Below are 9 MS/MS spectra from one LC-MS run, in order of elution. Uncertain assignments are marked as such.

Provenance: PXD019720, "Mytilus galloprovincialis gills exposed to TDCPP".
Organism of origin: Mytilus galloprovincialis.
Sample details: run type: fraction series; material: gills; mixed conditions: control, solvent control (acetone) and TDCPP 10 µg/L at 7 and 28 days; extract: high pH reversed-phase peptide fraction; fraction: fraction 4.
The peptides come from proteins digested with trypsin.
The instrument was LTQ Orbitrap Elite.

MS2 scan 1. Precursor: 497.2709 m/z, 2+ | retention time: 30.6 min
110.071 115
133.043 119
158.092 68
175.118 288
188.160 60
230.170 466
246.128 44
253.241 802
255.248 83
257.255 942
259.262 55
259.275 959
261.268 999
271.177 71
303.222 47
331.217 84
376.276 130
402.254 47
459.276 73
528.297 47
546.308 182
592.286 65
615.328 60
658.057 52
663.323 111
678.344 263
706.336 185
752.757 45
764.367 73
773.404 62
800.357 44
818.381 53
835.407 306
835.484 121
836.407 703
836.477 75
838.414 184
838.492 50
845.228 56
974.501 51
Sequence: [TMT6plex]-TAGSC[Carbamidomethyl]IR
Confidence: good
Assigned peaks: 230.170 [cleaved tag], 175.118 [y1], 678.344 [a5], 706.336 [b5], 546.308 [b4], 133.043 [imm C(cam)], 663.323 [y6], 331.217 [b1], 459.276 [b3], 271.177 [y2-NH3], 158.092 [y1-NH3], 592.286 [y5], 303.222 [a1], 402.254 [b2], 528.297 [b4-H2O]

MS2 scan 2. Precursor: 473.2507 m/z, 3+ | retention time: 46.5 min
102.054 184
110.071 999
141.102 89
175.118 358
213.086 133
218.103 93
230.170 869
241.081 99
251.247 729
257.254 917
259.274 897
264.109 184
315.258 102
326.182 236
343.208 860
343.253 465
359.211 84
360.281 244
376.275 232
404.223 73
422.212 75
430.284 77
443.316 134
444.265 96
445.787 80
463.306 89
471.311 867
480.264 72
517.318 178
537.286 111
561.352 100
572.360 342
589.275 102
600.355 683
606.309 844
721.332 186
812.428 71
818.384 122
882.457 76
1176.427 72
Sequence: unassigned

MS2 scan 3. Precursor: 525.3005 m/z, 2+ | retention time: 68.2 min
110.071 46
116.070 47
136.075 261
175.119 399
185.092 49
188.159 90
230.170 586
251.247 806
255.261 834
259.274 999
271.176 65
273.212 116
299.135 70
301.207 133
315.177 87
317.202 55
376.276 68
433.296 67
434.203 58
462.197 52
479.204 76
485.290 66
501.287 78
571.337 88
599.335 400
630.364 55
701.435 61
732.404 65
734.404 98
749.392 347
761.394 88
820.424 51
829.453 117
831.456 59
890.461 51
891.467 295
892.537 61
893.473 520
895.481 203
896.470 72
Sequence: [TMT6plex]-APSNYLR
Confidence: speculative
Assigned peaks: 230.170 [cleaved tag], 599.335 [b4], 175.119 [y1], 749.392 [y6], 136.075 [imm Y], 301.207 [b1], 273.212 [a1], 571.337 [a4], 299.135 [PSN internal], 485.290 [b3], 271.176 [y2-NH3], 462.197 [PSNY internal]

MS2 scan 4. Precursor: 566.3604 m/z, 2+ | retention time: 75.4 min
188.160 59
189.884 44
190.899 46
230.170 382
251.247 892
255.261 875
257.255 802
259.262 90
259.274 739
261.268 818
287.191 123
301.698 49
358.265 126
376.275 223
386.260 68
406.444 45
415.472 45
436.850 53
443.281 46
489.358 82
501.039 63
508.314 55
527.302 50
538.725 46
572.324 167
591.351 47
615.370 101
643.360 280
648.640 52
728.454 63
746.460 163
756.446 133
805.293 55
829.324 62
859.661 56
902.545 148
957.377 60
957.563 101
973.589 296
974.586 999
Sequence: [TMT6plex]-GVGEAIK[TMT6plex]
Confidence: good
Assigned peaks: 230.170 [cleaved tag], 643.360 [b5], 376.275 [y1], 572.324 [b4], 746.460 [y5], 756.446 [b6], 358.265 [a2], 287.191 [b1], 489.358 [y2], 386.260 [b2], 728.454 [y5-H2O], 443.281 [b3]

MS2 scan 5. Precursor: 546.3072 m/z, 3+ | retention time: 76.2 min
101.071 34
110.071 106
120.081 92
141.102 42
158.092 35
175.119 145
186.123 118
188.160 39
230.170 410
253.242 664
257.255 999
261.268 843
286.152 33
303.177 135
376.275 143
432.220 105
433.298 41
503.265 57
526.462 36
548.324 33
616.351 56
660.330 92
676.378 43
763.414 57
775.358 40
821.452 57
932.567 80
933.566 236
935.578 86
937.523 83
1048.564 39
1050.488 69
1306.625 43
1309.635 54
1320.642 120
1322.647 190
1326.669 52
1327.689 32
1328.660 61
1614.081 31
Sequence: [TMT6plex]-K[TMT6plex]FQDLDEQR
Confidence: good
Assigned peaks: 230.170 [cleaved tag], 175.119 [y1], 303.177 [y2], 432.220 [y3], 120.081 [imm F], 660.330 [y5], 1050.488 [y8], 775.358 [y6], 158.092 [y1-NH3], 101.071 [imm Q], 286.152 [y2-NH3]

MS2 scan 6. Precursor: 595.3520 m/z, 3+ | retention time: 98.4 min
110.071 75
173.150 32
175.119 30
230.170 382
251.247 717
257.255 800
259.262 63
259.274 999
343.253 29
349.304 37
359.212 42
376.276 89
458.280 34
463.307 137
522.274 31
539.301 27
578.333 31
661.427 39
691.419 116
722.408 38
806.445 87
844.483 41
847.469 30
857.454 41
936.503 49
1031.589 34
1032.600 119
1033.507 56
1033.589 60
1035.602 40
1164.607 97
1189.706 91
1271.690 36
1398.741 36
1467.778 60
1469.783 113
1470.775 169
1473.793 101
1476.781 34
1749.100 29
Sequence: [TMT6plex]-EYK[TMT6plex]VDLDSK[TMT6plex]
Confidence: good
Assigned peaks: 230.170 [cleaved tag], 463.307 [y2], 691.419 [y4], 376.276 [y1], 806.445 [y5], 359.212 [b1], 522.274 [b2], 578.333 [y3]

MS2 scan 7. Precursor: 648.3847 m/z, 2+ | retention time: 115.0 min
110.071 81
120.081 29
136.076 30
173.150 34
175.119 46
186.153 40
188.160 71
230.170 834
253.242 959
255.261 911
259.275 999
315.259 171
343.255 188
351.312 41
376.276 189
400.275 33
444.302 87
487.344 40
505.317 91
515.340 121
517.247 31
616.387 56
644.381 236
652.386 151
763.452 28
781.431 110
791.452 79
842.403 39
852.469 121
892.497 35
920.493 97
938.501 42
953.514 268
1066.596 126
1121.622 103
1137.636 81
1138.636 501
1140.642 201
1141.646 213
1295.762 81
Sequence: [TMT6plex]-LTAEFEK[TMT6plex]
Confidence: good
Assigned peaks: 230.170 [cleaved tag], 953.514 [y6], 644.381 [b4], 376.276 [y1], 343.255 [b1], 315.259 [a1], 652.386 [y3], 852.469 [y5], 515.340 [b3], 781.431 [y4], 920.493 [b6], 505.317 [y2], 444.302 [b2], 1295.762 [prec], 791.452 [b5], 616.387 [a4], 487.344 [a3], 892.497 [a6], 120.081 [imm F], 763.452 [a5]

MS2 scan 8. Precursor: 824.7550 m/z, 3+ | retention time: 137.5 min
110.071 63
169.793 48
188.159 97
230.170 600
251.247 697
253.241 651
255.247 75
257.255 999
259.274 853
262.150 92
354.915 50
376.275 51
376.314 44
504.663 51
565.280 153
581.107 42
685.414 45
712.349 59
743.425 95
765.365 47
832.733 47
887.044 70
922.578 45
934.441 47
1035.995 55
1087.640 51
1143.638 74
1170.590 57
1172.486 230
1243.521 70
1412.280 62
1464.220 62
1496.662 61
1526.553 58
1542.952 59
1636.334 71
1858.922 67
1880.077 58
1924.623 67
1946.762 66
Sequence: [TMT6plex]-YGDFTEDDAK[TMT6plex]EFGYK[TMT6plex]
Confidence: good
Assigned peaks: 230.170 [cleaved tag], 1172.486 [b8], 565.280 [b3], 743.425 [y4], 1243.521 [b9], 712.349 [b4], 376.275 [y1]

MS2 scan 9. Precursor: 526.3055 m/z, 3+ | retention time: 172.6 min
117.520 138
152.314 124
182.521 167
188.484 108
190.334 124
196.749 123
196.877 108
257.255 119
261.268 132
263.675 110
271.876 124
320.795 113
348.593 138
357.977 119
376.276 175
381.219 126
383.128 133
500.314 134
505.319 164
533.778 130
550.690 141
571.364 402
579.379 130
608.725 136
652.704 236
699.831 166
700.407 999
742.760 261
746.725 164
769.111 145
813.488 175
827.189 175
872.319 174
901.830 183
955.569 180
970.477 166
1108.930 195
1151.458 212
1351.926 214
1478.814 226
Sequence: [TMT6plex]-LLDEIMQEK[TMT6plex]
Confidence: good
Assigned peaks: 700.407 [b4], 571.364 [b3], 376.276 [y1], 813.488 [b5], 505.319 [y2]